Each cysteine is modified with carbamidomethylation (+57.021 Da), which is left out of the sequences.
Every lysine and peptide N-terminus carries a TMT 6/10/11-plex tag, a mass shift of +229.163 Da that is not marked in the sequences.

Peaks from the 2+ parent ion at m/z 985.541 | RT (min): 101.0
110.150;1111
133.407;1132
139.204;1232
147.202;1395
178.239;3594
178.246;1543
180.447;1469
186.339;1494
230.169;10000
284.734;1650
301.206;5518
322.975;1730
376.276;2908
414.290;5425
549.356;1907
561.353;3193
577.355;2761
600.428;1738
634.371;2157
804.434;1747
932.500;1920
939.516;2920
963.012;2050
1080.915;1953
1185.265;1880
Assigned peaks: y1 +K (376.276) | y3 +AN (561.353) | y5 +NE (804.434) | y6 +Q (932.500) | b1 +A (301.206) | b2 +L (414.290) | b3 +Y (577.355) | b4 +G (634.371) | b7 +GFT (939.516) | a3 (549.356) | tag ion (230.169)
Peptide call: ALYGGFTVQNEANK
Est. probability: 99%
PTMs: only the fixed ones
Formula: C83[13C]8H142N20[15N]2O26
Bonds covered: 9 of 13
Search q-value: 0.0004
Neutral mass: 1969.067 Da

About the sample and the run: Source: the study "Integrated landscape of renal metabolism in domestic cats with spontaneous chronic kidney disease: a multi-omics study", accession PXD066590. This one is from Felis catus. Conditions of this sample: material: kidney cortex. Proteolysis was carried out with trypsin. The experiment used Orbitrap Fusion Lumos as its mass spectrometer.